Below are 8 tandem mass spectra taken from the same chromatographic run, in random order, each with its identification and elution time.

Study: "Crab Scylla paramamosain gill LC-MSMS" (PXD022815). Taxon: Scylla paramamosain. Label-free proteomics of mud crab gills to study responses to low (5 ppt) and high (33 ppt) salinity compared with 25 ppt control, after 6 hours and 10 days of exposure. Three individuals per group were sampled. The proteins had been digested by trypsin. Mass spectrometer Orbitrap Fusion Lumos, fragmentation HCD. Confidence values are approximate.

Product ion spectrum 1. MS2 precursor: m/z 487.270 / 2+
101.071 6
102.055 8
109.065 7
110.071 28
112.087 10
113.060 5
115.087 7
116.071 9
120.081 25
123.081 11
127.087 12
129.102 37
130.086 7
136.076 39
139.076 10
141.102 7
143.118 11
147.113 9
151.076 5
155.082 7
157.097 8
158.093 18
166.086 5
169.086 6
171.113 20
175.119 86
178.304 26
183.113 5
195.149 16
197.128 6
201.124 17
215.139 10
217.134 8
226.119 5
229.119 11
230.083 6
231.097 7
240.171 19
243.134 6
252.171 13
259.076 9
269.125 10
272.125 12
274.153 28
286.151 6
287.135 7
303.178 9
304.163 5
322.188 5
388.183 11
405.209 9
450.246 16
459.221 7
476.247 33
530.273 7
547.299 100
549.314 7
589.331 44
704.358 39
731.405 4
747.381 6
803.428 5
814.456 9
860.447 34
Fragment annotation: 175.119 y1 +R | 304.163 y2 +E | 405.209 y3 +T | 476.247 y4 +A | 589.331 y5 +I | 704.358 y6 +D | 803.428 y7 +V | 860.447 y8 +G | 171.113 b2 +LG | 158.093 y1-NH3 | 286.151 y2-H2O | 287.135 y2-NH3 | 388.183 y3-NH3 | 459.221 y4-NH3 | 252.171 b3-H2O | 143.118 a2 | 272.125 int GVD | 102.055 imm E | 112.087 imm R-NH3
Top candidate: LGVDIATER (confidence 0.99)
Eluted at 30.2 min

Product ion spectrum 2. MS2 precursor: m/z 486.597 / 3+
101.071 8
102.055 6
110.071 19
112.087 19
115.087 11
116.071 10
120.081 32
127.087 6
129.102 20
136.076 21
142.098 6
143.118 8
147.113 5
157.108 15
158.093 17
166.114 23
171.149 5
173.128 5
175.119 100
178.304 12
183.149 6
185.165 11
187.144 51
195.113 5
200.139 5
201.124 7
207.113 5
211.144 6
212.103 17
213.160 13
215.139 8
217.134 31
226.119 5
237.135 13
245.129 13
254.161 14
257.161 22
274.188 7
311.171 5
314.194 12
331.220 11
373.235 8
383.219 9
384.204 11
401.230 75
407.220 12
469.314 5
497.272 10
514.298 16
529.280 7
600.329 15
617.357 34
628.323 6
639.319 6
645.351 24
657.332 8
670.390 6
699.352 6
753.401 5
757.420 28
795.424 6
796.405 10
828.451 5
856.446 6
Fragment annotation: 175.119 y1 +R | 331.220 y2 +R | 166.114 y2^2+ | 407.220 y7^2+ | 529.280 y9^2+ +PF | 254.161 b2 +RP | 401.230 b3 +F | 645.351 b5 +PF | 856.446 b7 +PN | 157.108 y1-H2O | 158.093 y1-NH3 | 314.194 y2-NH3 | 699.352 y6-NH3 | 795.424 y7-H2O | 796.405 y7-NH3 | 237.135 b2-NH3 | 383.219 b3-H2O | 384.204 b3-NH3 | 628.323 b5-NH3 | 373.235 a3 | 617.357 a5 | 828.451 a7 | 212.103 int PN | 217.134 int PF-CO | 245.129 int PF | 311.171 int PNV | 639.319 int PNVGDR | 112.087 imm R-NH3 | 120.081 imm F
Top candidate: RPFPFPNVGDRR (confidence 0.99)
Eluted at 28.6 min

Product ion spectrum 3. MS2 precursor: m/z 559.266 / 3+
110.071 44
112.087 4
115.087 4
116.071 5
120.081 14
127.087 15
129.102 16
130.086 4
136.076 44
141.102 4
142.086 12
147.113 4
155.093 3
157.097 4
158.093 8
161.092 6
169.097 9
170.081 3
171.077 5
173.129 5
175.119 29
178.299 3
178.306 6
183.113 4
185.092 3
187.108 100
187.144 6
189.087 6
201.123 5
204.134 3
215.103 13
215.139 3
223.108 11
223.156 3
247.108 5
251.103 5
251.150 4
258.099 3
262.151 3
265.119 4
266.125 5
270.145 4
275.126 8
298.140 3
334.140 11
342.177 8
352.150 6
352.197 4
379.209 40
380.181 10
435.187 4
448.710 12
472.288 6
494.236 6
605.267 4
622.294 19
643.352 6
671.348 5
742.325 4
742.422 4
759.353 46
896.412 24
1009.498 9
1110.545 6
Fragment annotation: 175.119 y1 +R | 379.209 y3 +GF | 494.236 y4 +D | 622.294 y5 +Q | 759.353 y6 +H | 380.181 y6^2+ | 896.412 y7 +H | 448.710 y7^2+ | 1009.498 y8 +L | 1110.545 y9 +T | 215.103 b2 +DV | 158.093 y1-NH3 | 605.267 y5-NH3 | 742.325 y6-NH3 | 298.140 b3-H2O | 187.108 a2 | 161.092 int TS-CO | 171.077 int TS-H2O | 173.129 int VT-CO | 183.113 int VT-H2O | 187.144 int TL-CO | 189.087 int TS | 201.123 int VT | 215.139 int TL | 223.108 int SY-CO | 223.156 int LH-CO | 247.108 int YT-H2O | 251.103 int SY | 251.150 int LH | 265.119 int YT | 266.125 int HQ | 275.126 int HH | 334.140 int TSY-H2O | 352.150 int TSY | 352.197 int TLH | 110.071 imm H | 112.087 imm R-NH3 | 120.081 imm F | 136.076 imm Y
Top candidate: DVTSYTLHHQDGFR (confidence 0.99)
Eluted at 25.1 min

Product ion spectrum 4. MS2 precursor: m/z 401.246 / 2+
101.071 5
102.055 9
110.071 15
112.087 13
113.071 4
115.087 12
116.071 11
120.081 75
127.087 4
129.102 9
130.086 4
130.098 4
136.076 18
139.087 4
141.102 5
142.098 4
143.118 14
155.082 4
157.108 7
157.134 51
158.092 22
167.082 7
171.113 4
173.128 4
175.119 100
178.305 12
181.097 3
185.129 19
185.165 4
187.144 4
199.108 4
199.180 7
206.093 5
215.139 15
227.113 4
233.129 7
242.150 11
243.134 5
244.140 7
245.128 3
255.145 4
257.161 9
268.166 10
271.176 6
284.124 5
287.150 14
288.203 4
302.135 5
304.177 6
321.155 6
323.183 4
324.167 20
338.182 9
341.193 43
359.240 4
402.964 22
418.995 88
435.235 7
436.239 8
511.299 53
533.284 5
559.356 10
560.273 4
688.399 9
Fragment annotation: 175.119 y1 +R | 559.356 y5 | 688.399 y6 +E | 243.134 b2 +IE | 157.108 y1-H2O | 158.092 y1-NH3 | 257.161 y2-NH3 | 271.176 y5-H2O^2+ | 215.139 a2 | 284.124 int EAT-H2O | 302.135 int EAT | 102.055 imm E | 112.087 imm R-NH3
Top candidate: IEATLVR (confidence 0.85)
Eluted at 22.9 min

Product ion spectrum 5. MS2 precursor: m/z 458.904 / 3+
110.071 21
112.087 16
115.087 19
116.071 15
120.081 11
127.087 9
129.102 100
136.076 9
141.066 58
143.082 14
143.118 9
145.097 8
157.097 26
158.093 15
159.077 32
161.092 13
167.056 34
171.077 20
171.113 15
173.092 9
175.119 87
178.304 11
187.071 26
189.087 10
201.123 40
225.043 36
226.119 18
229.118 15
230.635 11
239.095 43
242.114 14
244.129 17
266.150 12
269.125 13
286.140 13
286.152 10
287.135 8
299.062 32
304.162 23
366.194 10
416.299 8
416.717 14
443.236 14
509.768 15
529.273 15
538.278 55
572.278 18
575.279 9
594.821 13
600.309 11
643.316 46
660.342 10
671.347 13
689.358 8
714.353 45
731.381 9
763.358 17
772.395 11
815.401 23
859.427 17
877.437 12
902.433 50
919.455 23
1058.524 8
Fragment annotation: 175.119 y1 +R | 304.162 y2 +E | 230.635 y3^2+ +R | 660.342 y5 +AE | 731.381 y6 +A | 366.194 y6^2+ | 416.717 y7^2+ +T | 919.455 y8 +S | 509.768 y9^2+ +V | 538.278 y10^2+ +G | 594.821 y11^2+ +L | 187.071 b2 +AD | 158.093 y1-NH3 | 286.152 y2-H2O | 287.135 y2-NH3 | 443.236 y3-NH3 | 572.278 y4-NH3 | 643.316 y5-NH3 | 714.353 y6-NH3 | 815.401 y7-NH3 | 902.433 y8-NH3 | 1058.524 y10-NH3 | 529.273 y10-H2O^2+ | 159.077 a2 | 115.087 int AA-CO | 129.102 int GV-CO | 143.082 int AA | 143.118 int LG-CO | 145.097 int TA-CO | 157.097 int GV | 161.092 int ST-CO | 171.077 int ST-H2O | 171.113 int LG | 173.092 int TA | 189.087 int ST | 201.123 int DL-CO | 226.119 int GVS-H2O | 229.118 int DL | 244.129 int GVS | 286.140 int DLG | 112.087 imm R-NH3
Top candidate: ADLGVSTAAERER (confidence 0.99)
Eluted at 17.7 min

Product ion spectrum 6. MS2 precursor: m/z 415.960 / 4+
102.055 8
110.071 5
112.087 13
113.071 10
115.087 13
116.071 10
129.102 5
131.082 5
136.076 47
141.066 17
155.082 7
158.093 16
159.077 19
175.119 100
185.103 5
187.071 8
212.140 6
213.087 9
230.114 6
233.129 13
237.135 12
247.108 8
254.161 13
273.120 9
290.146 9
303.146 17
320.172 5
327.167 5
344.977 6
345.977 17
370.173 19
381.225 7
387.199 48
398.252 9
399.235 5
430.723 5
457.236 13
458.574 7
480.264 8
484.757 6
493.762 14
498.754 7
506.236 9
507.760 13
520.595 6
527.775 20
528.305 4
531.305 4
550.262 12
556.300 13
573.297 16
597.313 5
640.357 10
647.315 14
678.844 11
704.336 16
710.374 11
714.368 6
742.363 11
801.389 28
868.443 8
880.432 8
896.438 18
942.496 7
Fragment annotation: 175.119 y1 +R | 290.146 y2 +D | 387.199 y3 +P | 550.262 y4 +Y | 647.315 y5 +P | 801.389 y7 +PG | 527.775 y9^2+ +PR | 458.574 y11^3+ +YR | 520.595 y13^3+ +GE | 159.077 b2 +TG | 704.336 b6 | 430.723 b7^2+ +R | 507.760 b9^2+ +PG | 158.093 y1-NH3 | 273.120 y2-NH3 | 370.173 y3-NH3 | 597.313 y10-NH3^2+ | 678.844 y11-NH3^2+ | 141.066 b2-H2O | 498.754 b9-H2O^2+ | 131.082 a2 | 155.082 int PG | 187.071 int GE | 213.087 int PD | 254.161 int RP | 320.172 int YR | 506.236 int GEYR | 102.055 imm E | 112.087 imm R-NH3 | 136.076 imm Y
Top candidate: TGEYRPRPGPYPDR (confidence 0.99)
Eluted at 15.1 min

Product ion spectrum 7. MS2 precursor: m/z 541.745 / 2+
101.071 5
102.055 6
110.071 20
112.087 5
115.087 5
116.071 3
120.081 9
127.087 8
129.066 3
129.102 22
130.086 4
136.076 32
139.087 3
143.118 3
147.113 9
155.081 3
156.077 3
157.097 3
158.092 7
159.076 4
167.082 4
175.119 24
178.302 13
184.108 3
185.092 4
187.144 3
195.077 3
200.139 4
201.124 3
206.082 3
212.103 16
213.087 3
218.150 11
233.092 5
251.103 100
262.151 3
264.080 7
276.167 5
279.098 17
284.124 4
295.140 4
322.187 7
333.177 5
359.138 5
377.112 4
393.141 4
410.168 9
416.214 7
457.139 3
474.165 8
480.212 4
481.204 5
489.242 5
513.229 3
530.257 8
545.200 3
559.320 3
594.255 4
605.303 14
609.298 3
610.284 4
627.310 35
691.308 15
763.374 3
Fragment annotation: 147.113 y1 +K | 218.150 y2 +A | 333.177 y3 +D | 480.212 y4 +M[+15.9949] | 594.255 y5 +N | 691.308 y6 +P | 279.098 b2 +DY | 129.102 y1-H2O | 130.086 y1-NH3 | 200.139 y2-H2O | 201.124 y2-NH3 | 416.214 y4-CH4SO | 530.257 y5-CH4SO | 627.310 y6-CH4SO | 251.103 a2 | 359.138 int PNM[+15.9949] | 377.112 int NM[+15.9949]D | 474.165 int PNM[+15.9949]D | 545.200 int PNM[+15.9949]DA | 136.076 imm Y
Top candidate: DYIPNM[+15.9949]DAK (confidence 0.99)
Eluted at 20.2 min

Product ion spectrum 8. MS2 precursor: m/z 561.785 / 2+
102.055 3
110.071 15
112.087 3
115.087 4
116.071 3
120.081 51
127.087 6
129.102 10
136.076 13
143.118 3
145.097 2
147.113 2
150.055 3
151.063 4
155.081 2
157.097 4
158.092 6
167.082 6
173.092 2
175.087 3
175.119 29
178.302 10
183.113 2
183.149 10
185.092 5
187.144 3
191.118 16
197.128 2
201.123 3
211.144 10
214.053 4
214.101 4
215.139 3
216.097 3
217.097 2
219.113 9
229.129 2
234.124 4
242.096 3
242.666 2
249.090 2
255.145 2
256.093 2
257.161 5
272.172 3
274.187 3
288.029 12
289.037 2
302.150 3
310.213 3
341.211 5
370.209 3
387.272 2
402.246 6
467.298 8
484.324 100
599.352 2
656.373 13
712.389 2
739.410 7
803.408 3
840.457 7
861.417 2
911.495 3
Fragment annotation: 175.119 y1 +R | 274.187 y2 +V | 387.272 y3 +L | 484.324 y4 +P | 599.352 y5 +D | 656.373 y6 +G | 803.408 y7 +M[+15.9949] | 219.113 b2 +FA | 158.092 y1-NH3 | 257.161 y2-NH3 | 467.298 y4-NH3 | 739.410 y7-CH4SO | 840.457 y8-CH4SO | 911.495 y9-CH4SO | 302.150 b3-H2O | 191.118 a2 | 145.097 int AT-CO | 155.081 int AT-H2O | 173.092 int AT | 183.149 int PL-CO | 211.144 int PL | 249.090 int TM[+15.9949] | 310.213 int PLV | 112.087 imm R-NH3 | 120.081 imm F
Top candidate: FATM[+15.9949]GDPLVR (confidence 0.99)
Eluted at 30.3 min